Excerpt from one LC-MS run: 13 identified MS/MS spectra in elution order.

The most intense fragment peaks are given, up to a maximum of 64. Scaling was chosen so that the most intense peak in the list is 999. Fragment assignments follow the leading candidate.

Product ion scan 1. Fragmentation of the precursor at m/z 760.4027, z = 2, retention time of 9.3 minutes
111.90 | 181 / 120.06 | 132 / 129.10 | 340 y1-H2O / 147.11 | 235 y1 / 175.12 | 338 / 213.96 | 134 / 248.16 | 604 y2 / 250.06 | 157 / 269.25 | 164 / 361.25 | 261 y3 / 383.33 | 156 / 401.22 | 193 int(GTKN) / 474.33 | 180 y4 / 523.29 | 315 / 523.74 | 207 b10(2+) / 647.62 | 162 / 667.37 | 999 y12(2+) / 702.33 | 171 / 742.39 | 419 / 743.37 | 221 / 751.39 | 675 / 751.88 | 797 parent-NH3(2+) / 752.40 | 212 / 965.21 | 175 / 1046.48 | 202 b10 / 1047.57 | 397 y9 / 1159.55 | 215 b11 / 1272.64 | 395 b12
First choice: ADGTKNDTKDIITK [0.90]
PTMs: none | Monoisotopic mass: 1518.7890 Da | Explained intensity: 58%

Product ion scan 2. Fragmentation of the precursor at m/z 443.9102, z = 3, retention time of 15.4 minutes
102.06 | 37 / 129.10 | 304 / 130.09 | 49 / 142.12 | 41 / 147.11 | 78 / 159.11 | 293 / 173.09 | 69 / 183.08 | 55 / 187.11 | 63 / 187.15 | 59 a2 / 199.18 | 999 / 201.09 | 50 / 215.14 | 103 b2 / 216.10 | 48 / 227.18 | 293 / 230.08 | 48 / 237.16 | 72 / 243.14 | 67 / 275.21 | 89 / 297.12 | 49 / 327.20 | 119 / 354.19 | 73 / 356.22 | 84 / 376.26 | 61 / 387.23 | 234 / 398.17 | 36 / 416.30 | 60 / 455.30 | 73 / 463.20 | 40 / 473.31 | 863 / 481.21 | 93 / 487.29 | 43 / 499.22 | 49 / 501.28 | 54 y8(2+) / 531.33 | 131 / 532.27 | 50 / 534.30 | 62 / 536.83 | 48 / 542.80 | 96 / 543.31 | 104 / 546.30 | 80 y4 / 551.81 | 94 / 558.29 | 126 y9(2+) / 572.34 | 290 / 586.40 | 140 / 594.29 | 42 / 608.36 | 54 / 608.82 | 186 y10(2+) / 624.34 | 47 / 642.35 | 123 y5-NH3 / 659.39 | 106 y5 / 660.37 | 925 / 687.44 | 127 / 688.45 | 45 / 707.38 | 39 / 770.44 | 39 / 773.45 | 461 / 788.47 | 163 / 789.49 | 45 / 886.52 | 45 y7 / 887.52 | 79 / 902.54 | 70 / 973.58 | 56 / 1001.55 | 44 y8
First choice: LTNDLNIQKDR [0.90]
PTMs: none | Monoisotopic mass: 1328.7048 Da | Explained intensity: 11%
Looks chimeric with: LIEANTTIPTKK (3+, m/z 443.60): y1 147.11, b2 227.18, y2 275.21, b3 356.22, y3 376.26, y4 473.31, y5 586.40, y8 902.54

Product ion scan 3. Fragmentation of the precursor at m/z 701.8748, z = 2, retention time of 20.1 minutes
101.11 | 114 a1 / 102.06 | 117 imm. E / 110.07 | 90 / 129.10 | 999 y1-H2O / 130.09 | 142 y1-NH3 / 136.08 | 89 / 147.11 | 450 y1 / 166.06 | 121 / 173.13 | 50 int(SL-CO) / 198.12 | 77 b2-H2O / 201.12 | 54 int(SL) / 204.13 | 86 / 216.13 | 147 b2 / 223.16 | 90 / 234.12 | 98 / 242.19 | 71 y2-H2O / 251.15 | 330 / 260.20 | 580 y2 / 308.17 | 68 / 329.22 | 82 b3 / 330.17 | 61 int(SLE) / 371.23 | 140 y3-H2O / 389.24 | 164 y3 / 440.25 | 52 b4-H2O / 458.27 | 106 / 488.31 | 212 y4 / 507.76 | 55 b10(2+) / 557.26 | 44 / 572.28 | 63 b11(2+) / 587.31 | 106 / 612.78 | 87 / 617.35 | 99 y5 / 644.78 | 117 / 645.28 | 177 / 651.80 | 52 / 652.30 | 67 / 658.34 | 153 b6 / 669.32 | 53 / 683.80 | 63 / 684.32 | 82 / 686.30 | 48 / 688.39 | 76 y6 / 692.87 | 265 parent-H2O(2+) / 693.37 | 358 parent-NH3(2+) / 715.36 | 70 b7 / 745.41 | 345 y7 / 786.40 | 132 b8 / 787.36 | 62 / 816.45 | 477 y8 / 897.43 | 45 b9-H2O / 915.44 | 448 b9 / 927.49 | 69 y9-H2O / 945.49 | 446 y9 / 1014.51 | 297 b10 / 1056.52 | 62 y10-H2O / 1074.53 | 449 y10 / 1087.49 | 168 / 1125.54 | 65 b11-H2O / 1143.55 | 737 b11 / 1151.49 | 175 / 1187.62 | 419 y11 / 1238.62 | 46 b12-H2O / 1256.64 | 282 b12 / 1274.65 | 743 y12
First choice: KSLEEAGAEVELK [0.99]
PTMs: none | Monoisotopic mass: 1401.7351 Da | Explained intensity: 80%

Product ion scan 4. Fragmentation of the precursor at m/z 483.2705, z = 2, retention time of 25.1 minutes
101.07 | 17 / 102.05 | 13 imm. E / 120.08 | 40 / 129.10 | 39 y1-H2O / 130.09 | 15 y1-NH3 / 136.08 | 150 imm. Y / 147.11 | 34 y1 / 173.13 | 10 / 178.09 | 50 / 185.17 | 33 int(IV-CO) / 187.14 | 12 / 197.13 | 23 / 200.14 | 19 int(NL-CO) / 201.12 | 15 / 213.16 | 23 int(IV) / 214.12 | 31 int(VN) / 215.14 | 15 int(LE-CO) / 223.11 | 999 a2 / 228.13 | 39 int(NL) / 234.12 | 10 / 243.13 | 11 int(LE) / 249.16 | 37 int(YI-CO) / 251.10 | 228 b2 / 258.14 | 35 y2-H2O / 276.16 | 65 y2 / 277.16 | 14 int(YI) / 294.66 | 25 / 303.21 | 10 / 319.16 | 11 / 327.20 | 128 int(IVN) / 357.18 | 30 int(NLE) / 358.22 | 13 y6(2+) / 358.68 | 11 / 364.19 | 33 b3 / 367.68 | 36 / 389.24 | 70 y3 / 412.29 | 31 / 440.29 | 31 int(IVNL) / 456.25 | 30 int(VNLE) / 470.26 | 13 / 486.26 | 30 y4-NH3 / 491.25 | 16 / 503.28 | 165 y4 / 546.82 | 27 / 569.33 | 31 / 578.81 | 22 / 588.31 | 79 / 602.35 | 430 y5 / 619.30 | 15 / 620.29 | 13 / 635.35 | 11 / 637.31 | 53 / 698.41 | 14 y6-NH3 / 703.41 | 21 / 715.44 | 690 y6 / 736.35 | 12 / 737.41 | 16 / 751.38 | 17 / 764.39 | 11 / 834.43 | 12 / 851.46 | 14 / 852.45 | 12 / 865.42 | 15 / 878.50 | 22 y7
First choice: SYIVNLEK [0.99]
PTMs: none | Monoisotopic mass: 964.5229 Da | Explained intensity: 83%

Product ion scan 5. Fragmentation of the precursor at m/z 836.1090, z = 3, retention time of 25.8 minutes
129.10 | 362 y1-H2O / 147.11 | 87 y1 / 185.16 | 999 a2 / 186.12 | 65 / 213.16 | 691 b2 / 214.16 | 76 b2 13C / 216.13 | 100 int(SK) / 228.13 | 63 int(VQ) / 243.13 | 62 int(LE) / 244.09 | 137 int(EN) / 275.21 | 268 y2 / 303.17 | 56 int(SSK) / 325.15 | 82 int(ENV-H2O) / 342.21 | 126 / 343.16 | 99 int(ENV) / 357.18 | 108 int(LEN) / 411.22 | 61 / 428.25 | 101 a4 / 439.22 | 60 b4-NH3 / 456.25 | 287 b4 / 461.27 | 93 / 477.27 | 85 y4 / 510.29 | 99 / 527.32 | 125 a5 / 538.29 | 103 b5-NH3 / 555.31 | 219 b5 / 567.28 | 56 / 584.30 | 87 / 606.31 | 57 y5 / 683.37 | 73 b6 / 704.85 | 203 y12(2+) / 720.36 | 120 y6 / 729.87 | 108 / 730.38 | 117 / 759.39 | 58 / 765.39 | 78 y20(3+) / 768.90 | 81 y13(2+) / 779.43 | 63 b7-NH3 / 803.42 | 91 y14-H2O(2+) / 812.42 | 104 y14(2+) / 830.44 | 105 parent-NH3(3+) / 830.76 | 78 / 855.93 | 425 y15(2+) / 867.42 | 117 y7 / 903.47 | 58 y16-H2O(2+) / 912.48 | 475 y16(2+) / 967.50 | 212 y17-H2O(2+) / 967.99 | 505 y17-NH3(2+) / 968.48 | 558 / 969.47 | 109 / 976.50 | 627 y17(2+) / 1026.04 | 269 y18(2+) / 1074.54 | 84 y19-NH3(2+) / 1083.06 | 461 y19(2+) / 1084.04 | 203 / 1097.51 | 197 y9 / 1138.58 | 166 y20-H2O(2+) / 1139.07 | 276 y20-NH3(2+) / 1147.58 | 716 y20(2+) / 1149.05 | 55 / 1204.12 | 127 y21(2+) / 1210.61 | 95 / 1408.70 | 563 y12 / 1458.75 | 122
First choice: VLENVQLSSKPTLETFNESDKK [0.99]
PTMs: none | Monoisotopic mass: 2505.2962 Da | Explained intensity: 83%

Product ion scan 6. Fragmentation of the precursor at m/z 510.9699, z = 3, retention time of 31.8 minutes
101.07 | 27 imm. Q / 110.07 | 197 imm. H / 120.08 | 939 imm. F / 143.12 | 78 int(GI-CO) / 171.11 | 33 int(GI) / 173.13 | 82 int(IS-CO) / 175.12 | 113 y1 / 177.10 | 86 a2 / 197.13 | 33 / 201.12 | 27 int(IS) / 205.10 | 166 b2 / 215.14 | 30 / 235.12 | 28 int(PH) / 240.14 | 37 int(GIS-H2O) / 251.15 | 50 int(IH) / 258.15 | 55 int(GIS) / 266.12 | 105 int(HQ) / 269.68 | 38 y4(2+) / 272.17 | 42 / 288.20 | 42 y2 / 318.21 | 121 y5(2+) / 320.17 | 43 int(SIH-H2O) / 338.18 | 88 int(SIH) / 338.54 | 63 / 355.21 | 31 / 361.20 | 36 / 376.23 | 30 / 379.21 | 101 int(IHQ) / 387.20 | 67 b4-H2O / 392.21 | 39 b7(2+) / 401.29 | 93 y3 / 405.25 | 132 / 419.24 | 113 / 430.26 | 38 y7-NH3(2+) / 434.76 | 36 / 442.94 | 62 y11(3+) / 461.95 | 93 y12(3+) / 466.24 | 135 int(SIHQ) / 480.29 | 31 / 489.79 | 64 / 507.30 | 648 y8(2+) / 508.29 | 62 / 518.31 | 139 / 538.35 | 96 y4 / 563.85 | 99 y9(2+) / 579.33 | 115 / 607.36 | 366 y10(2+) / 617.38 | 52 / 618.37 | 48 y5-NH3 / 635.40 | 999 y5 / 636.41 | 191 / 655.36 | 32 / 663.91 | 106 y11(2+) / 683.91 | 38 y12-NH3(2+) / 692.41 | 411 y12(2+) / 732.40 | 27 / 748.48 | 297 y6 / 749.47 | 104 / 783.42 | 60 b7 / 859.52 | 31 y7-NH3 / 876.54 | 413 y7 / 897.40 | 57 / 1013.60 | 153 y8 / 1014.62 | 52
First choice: FGISIHQIPHLLR [0.99]
PTMs: none | Monoisotopic mass: 1529.8831 Da | Explained intensity: 82%

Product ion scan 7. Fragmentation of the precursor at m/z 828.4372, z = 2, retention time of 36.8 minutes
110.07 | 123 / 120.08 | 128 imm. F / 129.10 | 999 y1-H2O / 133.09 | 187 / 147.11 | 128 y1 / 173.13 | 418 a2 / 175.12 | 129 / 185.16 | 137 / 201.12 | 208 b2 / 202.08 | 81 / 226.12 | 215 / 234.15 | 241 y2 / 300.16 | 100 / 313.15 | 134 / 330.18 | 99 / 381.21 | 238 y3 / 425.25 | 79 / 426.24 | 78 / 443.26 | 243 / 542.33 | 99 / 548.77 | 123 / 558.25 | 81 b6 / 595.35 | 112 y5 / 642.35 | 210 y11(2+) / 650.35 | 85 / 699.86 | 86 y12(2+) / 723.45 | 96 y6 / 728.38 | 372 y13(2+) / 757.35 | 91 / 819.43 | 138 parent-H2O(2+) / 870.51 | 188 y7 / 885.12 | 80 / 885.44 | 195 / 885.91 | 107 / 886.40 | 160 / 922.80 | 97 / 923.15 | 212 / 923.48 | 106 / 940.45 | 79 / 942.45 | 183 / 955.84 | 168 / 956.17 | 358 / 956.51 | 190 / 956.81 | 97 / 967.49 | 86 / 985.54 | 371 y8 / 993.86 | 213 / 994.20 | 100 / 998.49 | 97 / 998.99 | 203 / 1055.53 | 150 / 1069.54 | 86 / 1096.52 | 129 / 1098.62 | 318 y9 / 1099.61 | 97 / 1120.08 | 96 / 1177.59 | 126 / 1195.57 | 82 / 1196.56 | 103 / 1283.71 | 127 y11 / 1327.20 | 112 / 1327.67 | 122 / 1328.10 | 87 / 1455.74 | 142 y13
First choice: SLGDGQIDFKTIFSK [0.99]
PTMs: none | Monoisotopic mass: 1654.8566 Da | Explained intensity: 44%

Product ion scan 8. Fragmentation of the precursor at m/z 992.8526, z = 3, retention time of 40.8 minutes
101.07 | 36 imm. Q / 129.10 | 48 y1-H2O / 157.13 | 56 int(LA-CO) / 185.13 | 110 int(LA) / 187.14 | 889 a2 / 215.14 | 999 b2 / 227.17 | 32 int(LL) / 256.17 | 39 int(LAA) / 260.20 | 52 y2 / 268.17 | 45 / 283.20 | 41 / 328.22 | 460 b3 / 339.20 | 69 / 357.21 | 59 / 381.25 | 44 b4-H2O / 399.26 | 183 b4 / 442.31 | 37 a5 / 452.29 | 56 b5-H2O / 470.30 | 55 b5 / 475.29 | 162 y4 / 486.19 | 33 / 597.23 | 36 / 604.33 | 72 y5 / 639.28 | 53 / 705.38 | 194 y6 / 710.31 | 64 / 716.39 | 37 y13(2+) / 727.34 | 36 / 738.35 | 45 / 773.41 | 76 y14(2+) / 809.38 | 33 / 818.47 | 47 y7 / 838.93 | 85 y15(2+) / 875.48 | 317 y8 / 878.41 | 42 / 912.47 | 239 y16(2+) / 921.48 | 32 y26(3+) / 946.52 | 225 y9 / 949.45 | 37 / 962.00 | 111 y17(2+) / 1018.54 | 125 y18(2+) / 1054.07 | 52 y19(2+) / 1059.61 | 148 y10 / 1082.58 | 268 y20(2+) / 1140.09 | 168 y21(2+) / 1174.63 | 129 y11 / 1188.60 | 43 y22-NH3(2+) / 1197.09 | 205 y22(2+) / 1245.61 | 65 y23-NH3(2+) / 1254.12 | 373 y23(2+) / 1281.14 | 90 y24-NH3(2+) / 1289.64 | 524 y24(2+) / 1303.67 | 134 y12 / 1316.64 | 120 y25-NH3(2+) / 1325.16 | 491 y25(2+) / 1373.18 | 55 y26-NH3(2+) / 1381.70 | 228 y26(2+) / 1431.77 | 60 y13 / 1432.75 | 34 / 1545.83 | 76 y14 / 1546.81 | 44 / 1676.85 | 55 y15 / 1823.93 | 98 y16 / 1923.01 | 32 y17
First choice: TLLAANNDGALVFMNKEDLAGLTESQLK [0.99]
PTMs: none | Monoisotopic mass: 2975.5274 Da | Explained intensity: 92%

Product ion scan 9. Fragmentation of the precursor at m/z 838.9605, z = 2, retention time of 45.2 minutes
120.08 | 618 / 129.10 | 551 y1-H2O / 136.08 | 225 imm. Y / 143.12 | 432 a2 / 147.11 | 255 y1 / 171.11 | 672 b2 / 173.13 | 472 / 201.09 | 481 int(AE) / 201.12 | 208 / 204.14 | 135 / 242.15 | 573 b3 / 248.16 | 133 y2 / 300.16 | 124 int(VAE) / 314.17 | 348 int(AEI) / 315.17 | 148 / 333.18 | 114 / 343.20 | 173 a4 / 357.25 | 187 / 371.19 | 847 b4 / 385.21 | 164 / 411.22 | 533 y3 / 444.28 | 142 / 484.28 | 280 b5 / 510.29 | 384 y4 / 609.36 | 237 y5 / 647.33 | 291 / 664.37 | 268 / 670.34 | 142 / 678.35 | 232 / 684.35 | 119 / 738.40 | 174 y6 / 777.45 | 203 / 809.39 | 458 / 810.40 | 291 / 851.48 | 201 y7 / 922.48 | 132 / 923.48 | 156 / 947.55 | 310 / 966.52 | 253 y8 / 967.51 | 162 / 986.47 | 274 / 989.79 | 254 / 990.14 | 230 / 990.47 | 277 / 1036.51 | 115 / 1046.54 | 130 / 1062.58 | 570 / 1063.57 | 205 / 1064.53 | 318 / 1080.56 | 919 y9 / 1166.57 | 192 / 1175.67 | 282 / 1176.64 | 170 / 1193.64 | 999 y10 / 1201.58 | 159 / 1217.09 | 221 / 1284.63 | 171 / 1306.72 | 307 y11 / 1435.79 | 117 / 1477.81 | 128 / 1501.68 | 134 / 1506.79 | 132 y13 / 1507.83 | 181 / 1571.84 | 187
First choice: AVAEILNDLEVVYTK [0.99]
PTMs: none | Monoisotopic mass: 1675.9033 Da | Explained intensity: 50%
Looks chimeric with: KYTVADMITGFGVAEAAKHYYDIYGGTVEGK (4+, m/z 839.42): y2 204.14, y7 647.33, b6 678.35, b7 809.39, y8 810.40, y9 923.48, y11 1201.58, b12 1284.63

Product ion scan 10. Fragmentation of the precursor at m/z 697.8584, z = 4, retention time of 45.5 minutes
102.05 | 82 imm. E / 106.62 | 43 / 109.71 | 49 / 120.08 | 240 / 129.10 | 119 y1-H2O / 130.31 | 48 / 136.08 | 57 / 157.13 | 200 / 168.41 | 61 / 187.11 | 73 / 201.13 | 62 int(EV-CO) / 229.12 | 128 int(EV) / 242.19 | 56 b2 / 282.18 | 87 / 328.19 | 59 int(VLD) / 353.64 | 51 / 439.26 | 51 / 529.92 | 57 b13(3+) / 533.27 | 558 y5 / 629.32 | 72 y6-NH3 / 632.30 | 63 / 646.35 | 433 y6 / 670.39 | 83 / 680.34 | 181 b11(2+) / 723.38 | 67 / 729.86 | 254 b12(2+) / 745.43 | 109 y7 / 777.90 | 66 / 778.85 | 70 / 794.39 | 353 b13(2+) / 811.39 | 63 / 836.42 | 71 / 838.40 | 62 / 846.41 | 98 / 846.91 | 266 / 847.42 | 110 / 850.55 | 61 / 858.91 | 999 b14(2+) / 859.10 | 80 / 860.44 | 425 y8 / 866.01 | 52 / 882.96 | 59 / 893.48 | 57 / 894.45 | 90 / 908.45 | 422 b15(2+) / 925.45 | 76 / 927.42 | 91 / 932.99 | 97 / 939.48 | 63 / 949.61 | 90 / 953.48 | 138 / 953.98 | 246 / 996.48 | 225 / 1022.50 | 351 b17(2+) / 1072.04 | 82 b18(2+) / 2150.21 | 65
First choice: KLVMDQRTEEEVEEVLDVIGNQSK [0.90]
PTMs: none | Monoisotopic mass: 2787.3960 Da | Explained intensity: 58%

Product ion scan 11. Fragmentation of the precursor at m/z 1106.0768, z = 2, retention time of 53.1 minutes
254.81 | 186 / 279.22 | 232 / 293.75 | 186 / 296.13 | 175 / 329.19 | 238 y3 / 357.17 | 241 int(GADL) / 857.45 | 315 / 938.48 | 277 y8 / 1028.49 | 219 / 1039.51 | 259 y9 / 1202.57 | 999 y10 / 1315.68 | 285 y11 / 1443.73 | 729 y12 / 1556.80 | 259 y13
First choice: INAGADLIQIYTGFIYEGPR [0.90]
PTMs: none | Monoisotopic mass: 2210.1372 Da | Explained intensity: 71%

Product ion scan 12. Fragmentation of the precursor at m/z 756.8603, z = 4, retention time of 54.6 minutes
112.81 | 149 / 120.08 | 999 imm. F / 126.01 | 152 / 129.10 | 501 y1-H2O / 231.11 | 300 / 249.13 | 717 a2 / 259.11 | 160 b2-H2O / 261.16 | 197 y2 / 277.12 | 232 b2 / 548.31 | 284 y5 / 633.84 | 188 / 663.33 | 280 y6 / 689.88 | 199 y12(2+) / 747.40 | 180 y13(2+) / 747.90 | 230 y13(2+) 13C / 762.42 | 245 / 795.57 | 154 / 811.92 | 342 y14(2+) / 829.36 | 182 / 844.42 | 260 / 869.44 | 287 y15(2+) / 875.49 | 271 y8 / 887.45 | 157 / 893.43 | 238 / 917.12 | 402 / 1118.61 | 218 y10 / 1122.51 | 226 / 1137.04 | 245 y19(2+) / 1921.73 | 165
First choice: EFAFEKWSDFDEDLFDKIVDSSLNK [0.90]
PTMs: none | Monoisotopic mass: 3023.4076 Da | Explained intensity: 65%

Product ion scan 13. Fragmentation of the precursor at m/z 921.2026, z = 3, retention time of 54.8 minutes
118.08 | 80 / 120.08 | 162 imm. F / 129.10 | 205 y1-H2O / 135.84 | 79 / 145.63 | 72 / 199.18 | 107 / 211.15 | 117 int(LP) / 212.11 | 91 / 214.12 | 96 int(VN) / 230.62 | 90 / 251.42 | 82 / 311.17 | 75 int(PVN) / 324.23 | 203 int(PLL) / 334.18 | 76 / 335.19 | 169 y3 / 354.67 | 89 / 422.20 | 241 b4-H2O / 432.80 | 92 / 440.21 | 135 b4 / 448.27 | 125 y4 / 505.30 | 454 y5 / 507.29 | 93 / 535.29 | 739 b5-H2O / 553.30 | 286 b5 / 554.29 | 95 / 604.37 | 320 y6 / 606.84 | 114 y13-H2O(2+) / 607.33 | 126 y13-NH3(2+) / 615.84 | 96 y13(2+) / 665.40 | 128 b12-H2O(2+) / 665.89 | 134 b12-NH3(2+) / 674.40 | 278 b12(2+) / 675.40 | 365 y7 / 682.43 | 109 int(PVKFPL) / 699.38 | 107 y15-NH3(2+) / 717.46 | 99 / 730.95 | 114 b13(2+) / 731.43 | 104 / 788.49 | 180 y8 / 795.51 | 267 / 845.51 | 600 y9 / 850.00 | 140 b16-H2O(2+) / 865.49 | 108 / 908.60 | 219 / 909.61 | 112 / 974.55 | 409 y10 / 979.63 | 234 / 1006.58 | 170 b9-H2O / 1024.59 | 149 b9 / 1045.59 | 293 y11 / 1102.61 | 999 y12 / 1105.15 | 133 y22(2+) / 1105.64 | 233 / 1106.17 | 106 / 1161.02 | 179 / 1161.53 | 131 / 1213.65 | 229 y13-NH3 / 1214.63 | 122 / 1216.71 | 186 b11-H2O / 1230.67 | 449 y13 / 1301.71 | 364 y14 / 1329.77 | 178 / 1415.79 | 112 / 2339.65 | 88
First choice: EPVNLPVKFPLLLAQGAEGIAVGLSTK [0.99]
PTMs: none | Monoisotopic mass: 2760.5790 Da | Explained intensity: 73%

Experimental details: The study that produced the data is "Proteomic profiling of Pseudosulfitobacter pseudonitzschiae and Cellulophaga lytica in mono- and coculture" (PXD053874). Species listed for the study: Cellulophaga lytica and Pseudosulfitobacter pseudonitzschiae. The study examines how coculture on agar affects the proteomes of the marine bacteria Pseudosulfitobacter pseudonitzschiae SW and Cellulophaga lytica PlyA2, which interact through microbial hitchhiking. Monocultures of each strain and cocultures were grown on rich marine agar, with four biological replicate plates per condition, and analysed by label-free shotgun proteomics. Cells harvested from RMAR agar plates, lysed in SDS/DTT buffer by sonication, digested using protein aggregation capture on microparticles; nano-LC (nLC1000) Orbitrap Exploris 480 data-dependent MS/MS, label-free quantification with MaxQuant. Experimental condition: material: cells from agar colonies; medium: RMAR agar (1.2% agar). Digestion: trypsin. Fragmentation by HCD; spectra measured on Orbitrap Exploris 480.